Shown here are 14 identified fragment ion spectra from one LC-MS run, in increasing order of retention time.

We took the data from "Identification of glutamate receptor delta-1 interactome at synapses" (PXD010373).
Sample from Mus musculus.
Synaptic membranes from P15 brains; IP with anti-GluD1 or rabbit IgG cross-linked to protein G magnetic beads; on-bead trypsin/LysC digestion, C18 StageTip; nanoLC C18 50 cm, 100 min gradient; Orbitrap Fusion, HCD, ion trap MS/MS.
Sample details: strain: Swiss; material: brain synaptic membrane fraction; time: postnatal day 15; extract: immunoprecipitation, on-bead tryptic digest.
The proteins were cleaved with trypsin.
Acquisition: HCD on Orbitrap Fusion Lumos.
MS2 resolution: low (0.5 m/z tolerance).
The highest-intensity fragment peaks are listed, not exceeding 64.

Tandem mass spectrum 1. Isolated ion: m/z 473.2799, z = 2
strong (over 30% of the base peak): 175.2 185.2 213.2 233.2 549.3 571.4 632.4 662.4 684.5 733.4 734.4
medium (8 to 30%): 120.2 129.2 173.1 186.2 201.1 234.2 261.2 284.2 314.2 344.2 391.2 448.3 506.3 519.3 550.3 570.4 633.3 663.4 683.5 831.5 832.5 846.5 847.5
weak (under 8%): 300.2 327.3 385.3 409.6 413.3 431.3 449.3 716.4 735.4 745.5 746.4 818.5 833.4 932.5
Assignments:
175.2 y1+ +R
448.3 y3+ +SW
549.3 y4+ +T
662.4 y5+ +L
733.4 y6+ +A
846.5 y7+ +L
213.2 b2+ +VL
284.2 b3+ +A
344.2 y2-NH3+
431.3 y3-NH3+
716.4 y6-NH3+
185.2 a2+
550.3 y4+ isotope
Candidate: VLALTSWR
Certainty: 0.99
Competing matches: none found
Chemical formula: C44H72N12O11

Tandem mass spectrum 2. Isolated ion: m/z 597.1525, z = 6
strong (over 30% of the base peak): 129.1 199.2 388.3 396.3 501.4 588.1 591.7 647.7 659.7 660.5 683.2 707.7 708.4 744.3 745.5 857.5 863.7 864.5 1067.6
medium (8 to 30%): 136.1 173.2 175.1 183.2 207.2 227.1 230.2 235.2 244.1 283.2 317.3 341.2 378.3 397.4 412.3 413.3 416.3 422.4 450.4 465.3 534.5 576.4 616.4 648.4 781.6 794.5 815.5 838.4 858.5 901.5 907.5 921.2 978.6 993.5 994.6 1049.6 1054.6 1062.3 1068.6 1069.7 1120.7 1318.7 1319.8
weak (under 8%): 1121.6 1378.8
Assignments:
175.1 y1+ +R
317.3 y3+ +AA
388.3 y4+ +A
501.4 y5+ +L
616.4 y6+ +D
744.3 y7+ +Q
857.5 y8+ +L
1067.6 y10+ +PL
534.5 y10++
1378.8 y13+ +SSH
863.7 y16++ +PHI
707.7 y20+++
173.2 b3++ +QES
1049.6 y10-H2O+
230.2 a2+
858.5 y8+ isotope
1068.6 y10+ isotope
Candidate: QESFTKEPTSGPPAPGKLPHISSHPLLQDLAAAR
Certainty: 0.90
Competing matches: none found
Chemical formula: C159H253N45O49

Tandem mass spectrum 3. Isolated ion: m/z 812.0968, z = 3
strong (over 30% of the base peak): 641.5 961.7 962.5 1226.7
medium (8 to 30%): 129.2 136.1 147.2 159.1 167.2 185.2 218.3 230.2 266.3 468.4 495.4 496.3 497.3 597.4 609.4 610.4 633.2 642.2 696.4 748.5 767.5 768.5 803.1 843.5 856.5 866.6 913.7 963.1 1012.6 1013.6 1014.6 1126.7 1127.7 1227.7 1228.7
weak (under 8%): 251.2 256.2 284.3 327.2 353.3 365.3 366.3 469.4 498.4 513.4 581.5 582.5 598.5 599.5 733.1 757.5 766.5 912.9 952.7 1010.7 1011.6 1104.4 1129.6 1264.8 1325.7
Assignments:
843.5 y8+
1129.6 y11+ +GTK
1226.7 y12+ +P
1325.7 y13+ +V
609.4 y18+++
961.7 y19++ +P
641.5 y19+++
159.1 b2+ +SA
230.2 b3+ +A
327.2 b4+ +P
513.4 b6+ +SV
952.7 y19-H2O++
495.4 b6-H2O+
582.5 a7+
1227.7 y12+ isotope
Candidate: SAAPSVPPASLMVPGTKPEAGLNSR
Certainty: 0.90
Competing matches: none found
Chemical formula: C105H176N30O34S

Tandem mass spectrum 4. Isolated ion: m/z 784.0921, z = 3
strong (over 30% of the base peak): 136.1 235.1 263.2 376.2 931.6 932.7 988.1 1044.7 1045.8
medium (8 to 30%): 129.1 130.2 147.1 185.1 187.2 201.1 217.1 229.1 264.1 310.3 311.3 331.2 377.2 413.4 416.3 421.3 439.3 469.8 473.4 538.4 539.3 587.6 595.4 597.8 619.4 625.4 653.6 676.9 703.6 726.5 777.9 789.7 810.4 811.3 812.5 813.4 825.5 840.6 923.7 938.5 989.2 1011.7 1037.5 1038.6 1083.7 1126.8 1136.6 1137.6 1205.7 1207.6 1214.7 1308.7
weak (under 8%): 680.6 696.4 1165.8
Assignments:
147.1 y1+ +K
310.3 y2+ +Y
439.3 y3+ +E
538.4 y4+ +V
625.4 y5+ +S
696.4 y6+ +A
810.4 y7+ +N
938.5 y8+ +Q
469.8 y8++
1037.5 y9+ +V
1136.6 y10+ +V
931.6 y17++
988.1 y18++ +L
1044.7 y19++ +L
263.2 b2+ +VY
376.2 b3+ +L
1083.7 b10+
1214.7 b11+ +M
129.1 y1-H2O+
235.1 a2+
136.1 imm(Y)
377.2 b3+ isotope
811.3 y7+ isotope
1038.6 y9+ isotope
Candidate: VYLLPGRGQVMVVQNASVEYK
Certainty: 0.99
Competing matches: none found
Chemical formula: C106H172N28O30S

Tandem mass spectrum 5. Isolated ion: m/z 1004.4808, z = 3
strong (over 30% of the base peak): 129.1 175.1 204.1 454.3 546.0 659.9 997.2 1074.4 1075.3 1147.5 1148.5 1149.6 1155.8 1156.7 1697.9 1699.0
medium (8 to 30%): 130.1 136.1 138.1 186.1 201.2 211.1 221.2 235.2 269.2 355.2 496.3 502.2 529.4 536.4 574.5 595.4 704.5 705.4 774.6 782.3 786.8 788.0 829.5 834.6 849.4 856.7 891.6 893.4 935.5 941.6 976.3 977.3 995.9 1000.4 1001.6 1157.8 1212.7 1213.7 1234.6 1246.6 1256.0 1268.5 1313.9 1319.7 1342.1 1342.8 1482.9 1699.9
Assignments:
175.1 y1+ +R
834.6 y7+
935.5 y8+ +T
1147.5 y10+ +PD
574.5 y10++
976.3 y17++
1074.4 y19++ +PV
1155.8 y20++ +Y
1256.0 y22++ +SL
1342.1 y24++ +GD
502.2 b6+ or y4-H2O+
1246.6 y11+ or b24++
136.1 imm(Y)
1148.5 y10+ isotope
Candidate: GSGQGDSLYPVGYLDKQVPDTSVQETDR
Certainty: 0.90
Competing matches: none found
Chemical formula: C128H199N35O49

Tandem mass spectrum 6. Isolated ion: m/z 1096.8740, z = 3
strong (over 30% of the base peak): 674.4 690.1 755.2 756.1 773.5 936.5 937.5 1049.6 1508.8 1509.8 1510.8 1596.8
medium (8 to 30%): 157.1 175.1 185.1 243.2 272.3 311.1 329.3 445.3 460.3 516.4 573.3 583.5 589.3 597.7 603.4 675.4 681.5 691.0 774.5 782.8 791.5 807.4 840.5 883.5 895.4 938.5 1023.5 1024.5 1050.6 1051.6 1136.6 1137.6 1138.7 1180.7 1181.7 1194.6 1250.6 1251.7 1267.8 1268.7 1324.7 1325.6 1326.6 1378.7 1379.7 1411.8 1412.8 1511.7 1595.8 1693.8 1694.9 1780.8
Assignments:
175.1 y1+ +R
516.4 y5+
603.4 y6+ +S
674.4 y7+ +A
773.5 y8+ +V
936.5 y9+ +Y
1049.6 y10+ +L
1180.7 y11+ +M
1267.8 y12+ +S
1324.7 y13+ +G
1411.8 y14+ +S
1508.8 y15+ +P
1595.8 y16+ +S
185.1 b2+ +AI
895.4 b9+
1023.5 b10+ +Q
1136.6 b11+ +I
1250.6 b12+ +N
1378.7 b13+ +Q
690.1 b13++
1693.8 b16+ +MAL
1780.8 b17+ +S
157.1 y1-H2O+ or a2+
755.2 y15++ or b14++
675.4 y7+ isotope
774.5 y8+ isotope
937.5 y9+ isotope
1024.5 b10+ isotope
1050.6 y10+ isotope
1137.6 b11+ isotope
1181.7 y11+ isotope
1251.7 b12+ isotope
1325.6 y13+ isotope
1379.7 b13+ isotope
1412.8 y14+ isotope
1596.8 y16+ isotope
1694.9 b16+ isotope
Candidate: AITSAQGEHQINQMALSPSGSMLYVASGNAVR
Certainty: 0.99
Competing matches: none found
Chemical formula: C138H226N42O47S2

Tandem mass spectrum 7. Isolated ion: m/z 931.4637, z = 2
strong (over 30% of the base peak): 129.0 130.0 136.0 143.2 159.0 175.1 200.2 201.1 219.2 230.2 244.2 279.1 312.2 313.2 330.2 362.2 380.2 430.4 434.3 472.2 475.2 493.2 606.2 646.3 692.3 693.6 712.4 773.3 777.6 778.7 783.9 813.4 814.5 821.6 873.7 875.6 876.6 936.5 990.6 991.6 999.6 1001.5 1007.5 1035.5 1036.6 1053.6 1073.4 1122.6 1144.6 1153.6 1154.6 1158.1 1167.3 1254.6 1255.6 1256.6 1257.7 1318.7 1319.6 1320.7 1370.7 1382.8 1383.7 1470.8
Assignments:
219.2 y2+ +SL
1256.6 y11+
279.1 b2+ +YD
380.2 b3+ +T
493.2 b4+ +L
875.6 b7+ +IIR
990.6 b8+ +D
1153.6 b9+ +Y
1254.6 b10+ +T
1382.8 b11+ +Q
475.2 b4-H2O+
876.6 b7+ isotope
1154.6 b9+ isotope
1255.6 b10+ isotope
1257.7 y11+ isotope
Candidate: YDTLIIRDYTQSSSSL
Certainty: 0.99
Competing matches: none found
Chemical formula: C81H128N20O30

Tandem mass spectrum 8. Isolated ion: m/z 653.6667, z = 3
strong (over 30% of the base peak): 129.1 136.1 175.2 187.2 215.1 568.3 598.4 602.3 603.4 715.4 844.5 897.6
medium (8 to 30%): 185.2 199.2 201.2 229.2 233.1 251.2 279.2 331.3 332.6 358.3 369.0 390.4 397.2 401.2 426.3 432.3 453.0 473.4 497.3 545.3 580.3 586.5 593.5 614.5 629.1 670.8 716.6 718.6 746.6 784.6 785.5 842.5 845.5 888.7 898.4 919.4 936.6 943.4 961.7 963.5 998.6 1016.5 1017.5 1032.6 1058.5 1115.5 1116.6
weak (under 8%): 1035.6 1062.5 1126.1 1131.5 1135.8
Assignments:
175.2 y1+ +R
432.3 y3+ +QE
545.3 y4+ +L
602.3 y5+ +G
715.4 y6+ +I
358.3 y6++
943.4 y8+ +VE
1058.5 y9+ +D
1016.5 b10+
397.2 b4-NH3+
497.3 b5-H2O+
598.4 b6-H2O+
844.5 y7+ or b8+
1115.5 b11+ or y10+
603.4 y5+ isotope
716.6 y6+ isotope
1017.5 b10+ isotope
Candidate: QTLATTPMGDVEIGLQER
Certainty: 0.99
Competing matches: none found
Chemical formula: C82H139N23O30S

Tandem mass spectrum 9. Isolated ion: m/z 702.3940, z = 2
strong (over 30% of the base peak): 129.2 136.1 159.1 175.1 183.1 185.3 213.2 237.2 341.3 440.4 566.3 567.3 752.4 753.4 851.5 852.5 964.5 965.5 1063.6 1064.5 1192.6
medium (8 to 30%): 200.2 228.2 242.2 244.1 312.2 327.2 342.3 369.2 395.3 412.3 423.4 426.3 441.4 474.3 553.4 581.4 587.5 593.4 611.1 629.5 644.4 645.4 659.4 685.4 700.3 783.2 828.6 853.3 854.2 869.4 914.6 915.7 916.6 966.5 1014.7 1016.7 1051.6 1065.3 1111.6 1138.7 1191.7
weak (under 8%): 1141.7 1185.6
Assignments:
175.1 y1+ +R
395.3 y3+ +YG
566.3 y5+ +GN
752.4 y6+ +W
851.5 y7+ +V
426.3 y7++
964.5 y8+ +I
1063.6 y9+ +V
1191.7 y10+ +Q
213.2 b2+ +VL
341.3 b3+ +Q
440.4 b4+ +V
553.4 b5+ +I
423.4 b4-NH3+
185.3 a2+
412.3 a4+
136.1 imm(Y)
159.1 imm(W)
Candidate: VLQVIVWGNYGR
Certainty: 0.99
Competing matches: none found
Chemical formula: C66H102N18O16

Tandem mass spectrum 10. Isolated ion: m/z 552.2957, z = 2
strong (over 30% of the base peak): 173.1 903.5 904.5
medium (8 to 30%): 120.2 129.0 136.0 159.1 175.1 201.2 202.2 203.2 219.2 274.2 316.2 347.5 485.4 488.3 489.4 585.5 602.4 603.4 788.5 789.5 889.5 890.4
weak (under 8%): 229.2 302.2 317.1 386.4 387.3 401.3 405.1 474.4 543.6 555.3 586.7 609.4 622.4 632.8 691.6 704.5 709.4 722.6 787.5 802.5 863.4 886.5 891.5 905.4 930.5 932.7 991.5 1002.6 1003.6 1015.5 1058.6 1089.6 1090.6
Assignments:
175.1 y1+ +R
401.3 y3+ +LL
488.3 y4+ +S
602.4 y5+ +N
788.5 y6+ +W
903.5 y7+ +D
201.2 b2+ +SL
316.2 b3+ +D
886.5 y7-NH3+
173.1 a2+
159.1 imm(W)
Candidate: SLDWNSLLR
Certainty: 0.99
Competing matches: none found
Chemical formula: C49H78N14O15

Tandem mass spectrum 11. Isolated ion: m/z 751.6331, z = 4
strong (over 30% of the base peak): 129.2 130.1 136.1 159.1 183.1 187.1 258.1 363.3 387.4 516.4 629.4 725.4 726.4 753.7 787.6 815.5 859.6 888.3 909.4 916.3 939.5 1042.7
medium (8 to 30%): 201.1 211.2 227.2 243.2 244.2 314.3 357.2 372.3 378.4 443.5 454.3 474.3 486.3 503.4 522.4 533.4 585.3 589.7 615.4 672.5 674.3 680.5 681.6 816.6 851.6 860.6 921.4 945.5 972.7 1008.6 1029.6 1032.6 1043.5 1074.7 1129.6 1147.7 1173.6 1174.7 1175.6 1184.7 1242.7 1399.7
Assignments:
387.4 y3+ +VLR
516.4 y4+ +E
629.4 y5+ +L
787.6 y7+ +SA
888.3 y8+ +T
945.5 y9+ +G
1032.6 y10+ +S
859.6 y16++
258.1 b2+ +AW
486.3 b4+ +ID
1042.7 b9+
1173.6 b10+ +M
1129.6 y11-NH3+
916.3 y17++ or y25+++
159.1 imm(W)
1043.5 b9+ isotope
Candidate: AWIDKAEEVMLAEENKNSGTSALEVLR
Certainty: 0.90
Competing matches: none found
Chemical formula: C129H211N35O45S

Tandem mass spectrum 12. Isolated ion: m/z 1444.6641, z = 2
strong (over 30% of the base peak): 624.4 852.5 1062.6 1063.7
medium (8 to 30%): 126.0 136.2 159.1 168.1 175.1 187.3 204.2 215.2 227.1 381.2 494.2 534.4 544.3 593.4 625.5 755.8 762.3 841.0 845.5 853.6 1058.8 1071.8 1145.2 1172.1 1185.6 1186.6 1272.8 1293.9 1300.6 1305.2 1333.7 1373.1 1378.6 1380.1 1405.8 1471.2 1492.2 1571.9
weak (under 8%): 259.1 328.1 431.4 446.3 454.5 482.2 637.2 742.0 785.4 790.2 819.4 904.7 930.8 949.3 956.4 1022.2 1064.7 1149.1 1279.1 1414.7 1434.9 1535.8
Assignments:
175.1 y1+ +R
624.4 y6+
852.5 y8+ +PM
1062.6 y10+ +PL
446.3 b4+
1272.8 y13-NH3+
136.2 imm(Y)
159.1 imm(W)
625.5 y6+ isotope
853.6 y8+ isotope
1063.7 y10+ isotope
Candidate: GSWDSQQDGSGYESDGAVPLPMPGPVVR
Certainty: 0.90
Competing matches: none found
Chemical formula: C124H186N34O44S

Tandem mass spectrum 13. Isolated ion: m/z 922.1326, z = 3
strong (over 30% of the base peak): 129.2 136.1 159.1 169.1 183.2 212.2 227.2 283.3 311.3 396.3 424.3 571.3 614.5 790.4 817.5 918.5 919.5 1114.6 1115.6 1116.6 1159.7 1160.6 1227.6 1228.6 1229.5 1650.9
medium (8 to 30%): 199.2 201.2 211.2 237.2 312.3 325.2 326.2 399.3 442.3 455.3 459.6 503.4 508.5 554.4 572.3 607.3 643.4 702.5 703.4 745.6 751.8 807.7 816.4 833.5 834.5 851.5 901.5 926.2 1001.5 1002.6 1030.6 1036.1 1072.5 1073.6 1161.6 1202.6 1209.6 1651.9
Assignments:
702.5 y7+
817.5 y8+ +D
1001.5 y10+ +AL
1227.6 y12+ +PE
614.5 y12++
1650.9 y17+
199.2 b2+ +TP
643.4 b6+
790.4 b7+ +F
918.5 b8+ +Q
508.5 b9++ +P
1114.6 b10+ +V
201.2 y2-H2O+
1209.6 y12-H2O+
901.5 b8-NH3+
919.5 b8+ isotope
1115.6 b10+ isotope
1228.6 y12+ isotope
1651.9 y17+ isotope
Candidate: TPIPM[Oxidation]SFQPVPGGVLPEALDTSHGTSI
Certainty: 0.90
Competing matches: none found
Chemical formula: C123H194N30O40S

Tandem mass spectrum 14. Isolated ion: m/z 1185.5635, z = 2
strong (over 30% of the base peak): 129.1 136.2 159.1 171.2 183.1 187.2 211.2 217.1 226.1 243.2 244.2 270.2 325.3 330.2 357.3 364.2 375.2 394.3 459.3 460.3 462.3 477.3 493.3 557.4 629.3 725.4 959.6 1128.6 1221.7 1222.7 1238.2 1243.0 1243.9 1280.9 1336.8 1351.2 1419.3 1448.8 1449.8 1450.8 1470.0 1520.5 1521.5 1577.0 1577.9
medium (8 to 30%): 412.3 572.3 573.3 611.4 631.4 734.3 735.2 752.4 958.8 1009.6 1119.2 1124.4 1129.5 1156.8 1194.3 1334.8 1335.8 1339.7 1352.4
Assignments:
244.2 y2+ +PK
357.3 y3+ +L
557.4 y5+ +SI
1221.7 y11+
611.4 y11++
1334.8 y12+ +L
1448.8 y13+ +N
217.1 b2+ +TD
364.2 b3+ +F
752.4 b6+ +SWD
129.1 y1-H2O+
226.1 y2-H2O+
734.3 b6-H2O+
159.1 imm(W)
1222.7 y11+ isotope
1335.8 y12+ isotope
1449.8 y13+ isotope
Candidate: TDFSWDGINLSMEDTTSILPK
Certainty: 0.90
Competing matches: none found
Chemical formula: C104H160N24O37S